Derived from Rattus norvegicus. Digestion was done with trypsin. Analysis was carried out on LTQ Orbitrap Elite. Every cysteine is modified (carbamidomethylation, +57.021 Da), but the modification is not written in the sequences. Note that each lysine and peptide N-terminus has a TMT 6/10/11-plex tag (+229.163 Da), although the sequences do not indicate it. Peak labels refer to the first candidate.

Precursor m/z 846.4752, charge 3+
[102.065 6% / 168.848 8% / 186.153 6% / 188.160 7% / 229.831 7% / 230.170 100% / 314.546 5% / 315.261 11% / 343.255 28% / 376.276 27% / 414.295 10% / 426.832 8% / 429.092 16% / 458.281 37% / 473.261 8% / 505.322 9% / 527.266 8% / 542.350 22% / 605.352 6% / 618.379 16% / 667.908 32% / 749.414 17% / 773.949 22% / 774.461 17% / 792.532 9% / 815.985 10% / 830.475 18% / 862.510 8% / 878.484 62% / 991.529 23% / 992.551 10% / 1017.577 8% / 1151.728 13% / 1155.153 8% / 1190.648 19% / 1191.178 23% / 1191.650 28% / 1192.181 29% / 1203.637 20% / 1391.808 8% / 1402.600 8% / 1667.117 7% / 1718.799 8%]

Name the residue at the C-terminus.
K, that is, lysine.

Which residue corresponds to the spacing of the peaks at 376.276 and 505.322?
The step is 129.046; glutamate (E) has residue mass 129.043 and matches it.

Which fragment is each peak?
{"y(1) +K": 376.276, "y(2) +E": 505.322, "y(5) +PFE": 878.484, "y(6)(2+) +K": 618.379, "y(7)(2+) +V": 667.908, "y(9)(2+) +PD": 773.949, "b(1) +L": 343.255, "b(2) +D": 458.281, "b(3) +F": 605.352, "b(5) +SG": 749.414, "b(7) +IE": 991.529, "b(11)(2+)": 830.475, "a(1)": 315.261, "cleaved tag": 230.170}

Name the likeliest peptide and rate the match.
  LDFSGIEPDVKPFEEK (high, 99%)

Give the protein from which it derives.
Dedicator of cytokinesis 11 (Dock11, A0A0G2JV16), residues 347 to 362.

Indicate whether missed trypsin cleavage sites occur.
The peptide contains none.